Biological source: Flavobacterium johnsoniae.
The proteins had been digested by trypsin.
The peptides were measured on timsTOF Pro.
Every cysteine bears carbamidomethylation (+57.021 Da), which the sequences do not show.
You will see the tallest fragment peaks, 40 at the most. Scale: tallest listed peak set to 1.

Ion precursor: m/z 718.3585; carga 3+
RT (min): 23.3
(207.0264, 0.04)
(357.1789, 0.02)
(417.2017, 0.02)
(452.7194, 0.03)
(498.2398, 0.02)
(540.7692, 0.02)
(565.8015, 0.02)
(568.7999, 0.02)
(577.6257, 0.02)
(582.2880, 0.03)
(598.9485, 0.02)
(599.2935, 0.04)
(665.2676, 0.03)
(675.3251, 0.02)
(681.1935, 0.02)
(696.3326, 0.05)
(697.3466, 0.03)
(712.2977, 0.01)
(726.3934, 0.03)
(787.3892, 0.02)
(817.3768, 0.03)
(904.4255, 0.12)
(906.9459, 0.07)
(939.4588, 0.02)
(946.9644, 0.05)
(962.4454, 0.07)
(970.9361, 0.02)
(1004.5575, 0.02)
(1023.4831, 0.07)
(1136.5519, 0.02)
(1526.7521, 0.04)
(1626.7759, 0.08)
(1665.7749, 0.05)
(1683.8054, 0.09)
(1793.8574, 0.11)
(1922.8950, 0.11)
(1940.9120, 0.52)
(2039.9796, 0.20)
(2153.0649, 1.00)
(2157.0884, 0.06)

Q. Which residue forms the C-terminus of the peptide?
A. Lysine [K].

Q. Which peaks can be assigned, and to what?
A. 582.2880 is y5, 696.3326 is y6 +N, 417.2017 is y7²⁺ +H, 904.4255 is y8 +A, 452.7194 is y8²⁺, 565.8015 is y10²⁺ +LI, 1626.7759 is y14, 1683.8054 is y15 +G, 1940.9120 is y17 +EQ, 2039.9796 is y18 +V, 1023.4831 is b9, 1136.5519 is b10 +L, 946.9644 is b17²⁺, 1665.7749 is y15-H2O, 1793.8574 is y16-H2O, 1922.8950 is y17-H2O, 962.4454 is y17-NH3²⁺, 2153.0649 is p, 357.1789 is int. VEQ

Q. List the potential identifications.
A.
* IVEQGTHEELIAHNGTYNK - 0.99

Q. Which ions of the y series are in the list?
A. y5, y6, y7, y8, y10, y14, y15, y17 and y18.